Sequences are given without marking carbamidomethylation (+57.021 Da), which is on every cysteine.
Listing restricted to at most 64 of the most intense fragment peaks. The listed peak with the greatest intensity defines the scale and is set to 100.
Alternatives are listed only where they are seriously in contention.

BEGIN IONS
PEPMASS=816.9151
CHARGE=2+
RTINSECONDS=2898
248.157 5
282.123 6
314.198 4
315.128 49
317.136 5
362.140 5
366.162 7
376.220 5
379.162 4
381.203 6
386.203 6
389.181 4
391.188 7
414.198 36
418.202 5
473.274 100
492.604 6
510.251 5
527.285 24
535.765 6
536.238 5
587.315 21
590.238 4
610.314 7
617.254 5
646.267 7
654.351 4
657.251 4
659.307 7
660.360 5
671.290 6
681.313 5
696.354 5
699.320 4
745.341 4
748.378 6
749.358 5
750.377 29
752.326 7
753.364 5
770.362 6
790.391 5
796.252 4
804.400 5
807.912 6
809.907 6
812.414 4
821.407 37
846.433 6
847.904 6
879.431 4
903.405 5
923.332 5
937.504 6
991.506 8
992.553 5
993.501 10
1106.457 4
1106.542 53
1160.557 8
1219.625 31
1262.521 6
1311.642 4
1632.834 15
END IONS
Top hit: NAEVLN(deam)GIAYNPQTK (99%)
Modifications: deamidation on N6 | Molecular formula: C71H113N19O25 | Monoisotopic mass: 1631.8155 Da | Intensity explained: 65% | Bonds covered: 11 of 14 | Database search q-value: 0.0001 | Observed mass: 1631.816 Da
Peak assignments: 248.157 (y2) | 315.128 (b3) | 376.220 (y3) | 386.203 (a4) | 414.198 (b4) | 473.274 (y4) | 510.251 (b5-NH3) | 527.285 (b5) | 587.315 (y5) | 610.314 (y11++) | 681.313 (b7-H2O) | 699.320 (b7) | 750.377 (y6) | 804.400 (y7-NH3) | 807.912 (precursor-H2O++) | 812.414 (b8) | 821.407 (y7) | 991.506 (y9) | 1106.542 (y10) | 1160.557 (b11) | 1219.625 (y11)

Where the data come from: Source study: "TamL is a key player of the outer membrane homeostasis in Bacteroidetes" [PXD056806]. Sample from Flavobacterium johnsoniae. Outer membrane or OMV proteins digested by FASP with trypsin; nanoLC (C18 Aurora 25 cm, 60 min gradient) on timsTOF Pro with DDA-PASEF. The sample: medium: CYE medium. Peptides were produced with trypsin as the protease. Analysis was carried out on timsTOF Pro.